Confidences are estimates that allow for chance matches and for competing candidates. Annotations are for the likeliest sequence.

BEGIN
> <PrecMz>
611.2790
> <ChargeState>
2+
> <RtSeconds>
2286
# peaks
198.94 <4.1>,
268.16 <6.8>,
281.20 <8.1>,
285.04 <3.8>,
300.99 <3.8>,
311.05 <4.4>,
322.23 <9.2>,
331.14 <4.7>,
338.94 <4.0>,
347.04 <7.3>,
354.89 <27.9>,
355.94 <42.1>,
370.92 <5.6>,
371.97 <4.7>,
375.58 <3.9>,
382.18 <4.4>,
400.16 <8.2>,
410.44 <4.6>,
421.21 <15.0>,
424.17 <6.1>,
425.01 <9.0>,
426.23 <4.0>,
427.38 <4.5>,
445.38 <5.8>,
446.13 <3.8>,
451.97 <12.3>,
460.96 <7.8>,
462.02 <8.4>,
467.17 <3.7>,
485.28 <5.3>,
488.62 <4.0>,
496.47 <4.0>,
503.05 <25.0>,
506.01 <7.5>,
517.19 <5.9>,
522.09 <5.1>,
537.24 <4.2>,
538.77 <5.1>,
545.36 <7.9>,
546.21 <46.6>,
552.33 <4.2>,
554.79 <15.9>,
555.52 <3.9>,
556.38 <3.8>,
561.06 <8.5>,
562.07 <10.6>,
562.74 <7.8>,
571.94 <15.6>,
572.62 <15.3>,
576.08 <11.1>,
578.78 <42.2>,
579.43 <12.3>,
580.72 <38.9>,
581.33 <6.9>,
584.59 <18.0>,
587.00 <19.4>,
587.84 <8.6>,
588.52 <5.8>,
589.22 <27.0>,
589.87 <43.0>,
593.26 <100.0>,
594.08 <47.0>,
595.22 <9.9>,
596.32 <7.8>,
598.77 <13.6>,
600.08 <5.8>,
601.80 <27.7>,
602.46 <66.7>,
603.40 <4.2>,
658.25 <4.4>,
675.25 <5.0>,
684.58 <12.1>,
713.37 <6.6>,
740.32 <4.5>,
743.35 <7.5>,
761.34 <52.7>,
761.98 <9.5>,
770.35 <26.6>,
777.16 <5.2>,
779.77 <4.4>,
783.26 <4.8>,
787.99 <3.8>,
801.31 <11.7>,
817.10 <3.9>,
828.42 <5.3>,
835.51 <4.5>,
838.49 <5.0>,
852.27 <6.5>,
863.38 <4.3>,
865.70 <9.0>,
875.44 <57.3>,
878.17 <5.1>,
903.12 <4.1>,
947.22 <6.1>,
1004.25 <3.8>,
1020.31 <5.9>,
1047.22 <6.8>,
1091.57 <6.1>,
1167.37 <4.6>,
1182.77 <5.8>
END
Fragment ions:
ion	m/z
y2	322.23
y3	421.21
y6	761.34
y7	875.44
y8^2+	503.05
y9	1091.57
y9^2+	546.21
b3	347.04
b7	801.31
y6-H2O	743.35
b7-H2O	783.26
parent-H2O^2+	602.46
Top candidate: (carb)-SSENPNEVFR - medium, 75%; or something else - very low, 25%
Observed mass: 1220.543 Da

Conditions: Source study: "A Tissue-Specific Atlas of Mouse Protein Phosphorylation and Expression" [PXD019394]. Derived from Mus musculus. The sample: run type: fraction series; material: testis; extract: phosphopeptides, SCX-IMAC enrichment; fraction: 3. Digestion of the proteins employed trypsin. Recorded with CID fragmentation (instrument: LTQ Orbitrap). Low-resolution MS/MS; allow 0.5 m/z on fragment masses.